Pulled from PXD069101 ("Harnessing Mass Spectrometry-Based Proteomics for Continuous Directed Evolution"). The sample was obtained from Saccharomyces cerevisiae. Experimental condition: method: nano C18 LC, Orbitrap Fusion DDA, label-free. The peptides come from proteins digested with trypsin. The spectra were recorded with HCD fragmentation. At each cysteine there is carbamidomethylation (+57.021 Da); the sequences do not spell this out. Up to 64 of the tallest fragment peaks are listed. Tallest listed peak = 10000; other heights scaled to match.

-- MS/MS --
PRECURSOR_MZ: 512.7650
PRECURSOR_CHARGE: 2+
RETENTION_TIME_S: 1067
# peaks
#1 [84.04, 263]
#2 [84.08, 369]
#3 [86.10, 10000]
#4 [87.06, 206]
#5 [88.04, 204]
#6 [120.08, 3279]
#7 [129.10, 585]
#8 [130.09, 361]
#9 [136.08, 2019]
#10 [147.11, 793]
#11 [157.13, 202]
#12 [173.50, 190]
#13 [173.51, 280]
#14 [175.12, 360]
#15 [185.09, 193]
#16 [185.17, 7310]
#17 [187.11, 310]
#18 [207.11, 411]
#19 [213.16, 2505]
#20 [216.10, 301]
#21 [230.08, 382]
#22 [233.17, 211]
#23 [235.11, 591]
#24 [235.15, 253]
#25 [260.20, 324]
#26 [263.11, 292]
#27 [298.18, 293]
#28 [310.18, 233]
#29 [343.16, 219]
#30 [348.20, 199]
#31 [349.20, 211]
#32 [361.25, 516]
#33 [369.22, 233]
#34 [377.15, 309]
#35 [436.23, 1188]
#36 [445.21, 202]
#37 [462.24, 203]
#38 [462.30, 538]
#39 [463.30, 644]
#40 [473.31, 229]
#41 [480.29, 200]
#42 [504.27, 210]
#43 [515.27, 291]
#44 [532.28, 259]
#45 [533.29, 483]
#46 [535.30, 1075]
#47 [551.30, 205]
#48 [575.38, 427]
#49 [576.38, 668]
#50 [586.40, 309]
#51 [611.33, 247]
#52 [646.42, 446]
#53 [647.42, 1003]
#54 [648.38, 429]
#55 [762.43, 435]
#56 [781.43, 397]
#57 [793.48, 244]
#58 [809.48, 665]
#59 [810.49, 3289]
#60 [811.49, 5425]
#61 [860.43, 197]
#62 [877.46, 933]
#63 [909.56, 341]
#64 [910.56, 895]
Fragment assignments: 86.10 = imm. L/I, 136.08 = imm. Y, 147.11 = y1, 129.10 = y1-18, 781.43 = y7, 84.08 = imm. K-17, 130.09 = y1-17, 216.10 = a2, 84.04 = imm. E-18, 611.33 = y5, 310.18 = y2, 87.06 = a1, 480.29 = y4
Possible sequences:
* NEGIMGLYK [99%]
Molecular formula: C45H73N11O14S | Theoretical neutral mass: 1023.5059 Da | Error: +9.3 ppm | Matched intensity: 28% | Backbone bonds with an ion: 5 of 8 | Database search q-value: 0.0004 | Taxon: Saccharomyces cerevisiae | Neutral mass: 1023.515 Da | Stretches of unproven order: N1-E2, G3-I4, G6-L7